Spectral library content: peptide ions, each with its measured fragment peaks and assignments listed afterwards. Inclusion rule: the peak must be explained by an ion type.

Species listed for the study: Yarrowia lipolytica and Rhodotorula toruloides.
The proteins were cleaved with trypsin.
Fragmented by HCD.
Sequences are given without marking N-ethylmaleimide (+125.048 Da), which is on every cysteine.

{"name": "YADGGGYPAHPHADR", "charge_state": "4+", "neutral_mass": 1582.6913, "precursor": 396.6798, "MZ": [110.070, 136.075, 175.118, 207.112, 209.102, 235.119, 249.623, 287.096, 298.151, 300.818, 306.155, 357.674, 361.183, 366.681, 402.196, 441.715, 450.725, 493.199, 498.239, 521.203, 595.294, 732.350, 803.392, 900.439], "ab": [33, 100, 11, 8, 10, 5, 3, 3, 10, 15, 10, 11, 4, 17, 5, 3, 36, 3, 6, 3, 70, 7, 5, 4], "assignment": ["imm(H)", "imm(Y)", "y1", "a2", "internal AH", "internal HP", "y4²⁺", "internal DGGG", "y5²⁺", "y8³⁺", "internal PAH", "y6-H2O²⁺", "y3", "y6²⁺", "y7²⁺", "y8-H2O²⁺", "y8²⁺", "a6", "y4", "b6", "y5", "y6", "y7", "y8"]}
Est. probability: 0.99

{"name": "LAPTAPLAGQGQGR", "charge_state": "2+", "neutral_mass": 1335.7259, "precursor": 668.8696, "MZ": [157.132, 169.097, 171.111, 181.096, 183.148, 185.128, 199.107, 211.143, 252.133, 270.144, 282.179, 339.204, 341.180, 365.216, 383.228, 417.219, 426.269, 436.253, 442.240, 454.264, 477.758, 480.278, 551.317, 567.801, 576.808, 602.299, 612.326, 673.337, 786.420, 866.442, 883.473, 954.510, 1055.557, 1152.611], "ab": [4, 2, 4, 10, 1, 3, 8, 2, 19, 11, 2, 1, 3, 2, 4, 3, 3, 7, 17, 6, 10, 2, 3, 4, 70, 14, 3, 11, 5, 1, 100, 17, 9, 12], "assignment": ["a2", "internal AP", "internal PT-CO", "internal PT-H2O", "internal PL-CO", "b2", "internal PT", "internal PL", "internal APT-H2O", "internal APT", "b3", "internal PLAG", "internal APTA", "b4-H2O", "b4", "y4", "a5", "b5-H2O", "y9²⁺", "b5", "y10²⁺", "internal PTAPL", "b6", "y12-H2O²⁺", "y12²⁺", "y6", "y13²⁺", "y7", "y8", "y9-NH3", "y9", "y10", "y11", "y12"]}
Est. probability: 0.99

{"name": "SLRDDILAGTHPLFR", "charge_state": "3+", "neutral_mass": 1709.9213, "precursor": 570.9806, "MZ": [110.070, 173.128, 175.118, 183.149, 211.144, 229.117, 266.665, 322.186, 335.194, 405.219, 414.229, 442.743, 449.747, 506.285, 512.776, 532.324, 564.978, 581.305, 587.277, 590.311, 669.382, 677.853, 700.361, 770.432, 813.445, 827.451, 884.481, 898.490, 941.500, 1014.550, 1024.542, 1042.553], "ab": [33, 3, 8, 7, 4, 5, 5, 4, 19, 3, 12, 4, 11, 4, 4, 100, 39, 11, 20, 21, 17, 3, 31, 7, 18, 18, 13, 23, 14, 6, 19, 35], "assignment": ["imm(H)", "a2", "y1", "internal PL-CO", "internal PL", "internal DI", "y4²⁺", "y2", "y5²⁺", "y7-H2O²⁺", "y7²⁺", "b8²⁺", "y8²⁺", "y9²⁺", "b10-H2O²⁺", "y4", "p-H2O³⁺", "b11-H2O²⁺", "b5", "b11²⁺", "y5", "y12²⁺", "b6", "y6", "b7", "y7", "b8", "y8", "b9", "a10", "b10-H2O", "b10"]}
Est. probability: 0.99

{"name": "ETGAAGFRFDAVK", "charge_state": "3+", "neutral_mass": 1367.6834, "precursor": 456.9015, "MZ": [120.080, 129.101, 130.085, 147.112, 203.101, 213.086, 246.180, 317.218, 341.145, 441.745, 470.255, 505.774, 541.293, 569.803, 620.327], "ab": [6, 20, 18, 32, 6, 11, 4, 10, 12, 5, 54, 84, 31, 100, 10], "assignment": ["imm(F)", "y1-H2O", "y1-NH3", "y1", "a2", "b2-H2O", "y2", "y3", "b4-H2O", "y7²⁺", "y8²⁺", "y9²⁺", "y10²⁺", "y11²⁺", "y12²⁺"]}
Est. probability: 0.99